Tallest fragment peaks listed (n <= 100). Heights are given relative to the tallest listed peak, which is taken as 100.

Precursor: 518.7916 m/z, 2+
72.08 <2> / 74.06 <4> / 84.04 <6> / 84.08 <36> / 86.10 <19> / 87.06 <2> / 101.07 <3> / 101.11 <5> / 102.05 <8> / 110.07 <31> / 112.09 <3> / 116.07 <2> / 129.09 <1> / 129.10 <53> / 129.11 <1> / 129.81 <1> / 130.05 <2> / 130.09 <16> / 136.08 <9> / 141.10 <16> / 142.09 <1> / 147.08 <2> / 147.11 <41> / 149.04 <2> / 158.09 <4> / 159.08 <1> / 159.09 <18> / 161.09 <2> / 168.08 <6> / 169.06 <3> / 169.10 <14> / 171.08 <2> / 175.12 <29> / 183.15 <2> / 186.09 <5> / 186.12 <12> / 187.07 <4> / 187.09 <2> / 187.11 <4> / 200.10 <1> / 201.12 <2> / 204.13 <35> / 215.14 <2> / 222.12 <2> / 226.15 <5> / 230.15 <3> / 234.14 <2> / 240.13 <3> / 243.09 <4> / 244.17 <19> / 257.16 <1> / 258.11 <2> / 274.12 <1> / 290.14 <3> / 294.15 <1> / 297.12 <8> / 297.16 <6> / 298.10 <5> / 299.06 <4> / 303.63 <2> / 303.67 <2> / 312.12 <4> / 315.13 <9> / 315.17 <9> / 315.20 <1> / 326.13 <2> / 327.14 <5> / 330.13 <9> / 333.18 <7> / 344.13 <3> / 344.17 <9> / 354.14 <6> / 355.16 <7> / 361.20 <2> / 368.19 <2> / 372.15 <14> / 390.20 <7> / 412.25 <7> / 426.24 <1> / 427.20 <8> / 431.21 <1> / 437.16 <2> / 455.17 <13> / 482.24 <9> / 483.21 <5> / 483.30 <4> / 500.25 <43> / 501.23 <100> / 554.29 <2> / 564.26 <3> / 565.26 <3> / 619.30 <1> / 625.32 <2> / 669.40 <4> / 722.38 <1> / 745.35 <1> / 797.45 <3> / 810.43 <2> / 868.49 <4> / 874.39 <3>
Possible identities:
* APAQK(cm)APAPK: likely
Precursor neutral mass: 1035.569 Da
What each peak is: y1 +K (147.11); y2 +P (244.17); y3 +A (315.20); y4 +P (412.25); y5 +A (483.30); y6 +K(cm) (669.40); y7 +Q (797.45); y8 +A (868.49); b2 +AP (169.10); b3 +A (240.13); b4 +Q (368.19); b5 +K(cm) (554.29); b6 +A (625.32); b7 +P (722.38); y1-H2O (129.10); y1-NH3 (130.09); y2-H2O (226.15); y8-NH3++ (426.24); b3-H2O (222.12); a2 (141.10); immonium Q-NH3 (84.04); immonium K-NH3 (84.08); immonium Q (101.07); immonium K (101.11)

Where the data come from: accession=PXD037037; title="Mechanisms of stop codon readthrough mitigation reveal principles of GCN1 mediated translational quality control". Species in the dataset: Caenorhabditis elegans and Homo sapiens. The protease used was trypsin. Fragmentation: HCD; instrument: Q Exactive HF.